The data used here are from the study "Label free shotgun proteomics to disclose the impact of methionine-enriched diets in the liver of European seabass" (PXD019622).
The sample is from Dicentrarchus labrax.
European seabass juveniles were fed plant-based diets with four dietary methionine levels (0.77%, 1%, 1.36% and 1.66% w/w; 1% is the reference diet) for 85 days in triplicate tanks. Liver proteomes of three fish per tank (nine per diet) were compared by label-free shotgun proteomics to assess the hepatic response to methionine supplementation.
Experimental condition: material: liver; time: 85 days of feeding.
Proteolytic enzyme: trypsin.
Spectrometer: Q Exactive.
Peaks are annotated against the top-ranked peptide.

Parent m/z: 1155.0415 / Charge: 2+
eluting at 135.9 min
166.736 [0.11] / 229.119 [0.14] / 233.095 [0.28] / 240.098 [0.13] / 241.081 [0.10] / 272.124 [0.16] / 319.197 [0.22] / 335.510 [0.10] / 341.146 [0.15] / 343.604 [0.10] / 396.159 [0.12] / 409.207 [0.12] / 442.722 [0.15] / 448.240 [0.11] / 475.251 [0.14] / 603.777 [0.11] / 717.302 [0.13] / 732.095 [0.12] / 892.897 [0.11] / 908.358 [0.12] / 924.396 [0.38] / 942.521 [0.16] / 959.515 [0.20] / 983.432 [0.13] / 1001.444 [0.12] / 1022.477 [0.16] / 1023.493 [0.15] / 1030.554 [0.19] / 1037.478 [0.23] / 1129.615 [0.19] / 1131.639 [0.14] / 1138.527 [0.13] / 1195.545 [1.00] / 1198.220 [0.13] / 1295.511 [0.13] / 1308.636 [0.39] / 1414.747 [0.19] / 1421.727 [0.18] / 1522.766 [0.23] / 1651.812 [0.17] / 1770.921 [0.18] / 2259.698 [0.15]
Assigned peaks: 319.197: y3, 448.240: y4, 924.396: y8, 1037.478: y9, 1138.527: y10, 1195.545: y11, 1308.636: y12, 1421.727: y13, 1522.766: y14, 1651.812: y15, 272.124: b3, 1001.444: b9, 983.432: b9-H2O, 229.119: VE internal
Proposed peptide: GDVEEQETLLGTLMSEEETAK
Probability correct: 99%
Elemental formula: C95H157N23O41S; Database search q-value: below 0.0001; Stretches of unproven order: G1-V3, E4-Q6, M14-E17, T19-K21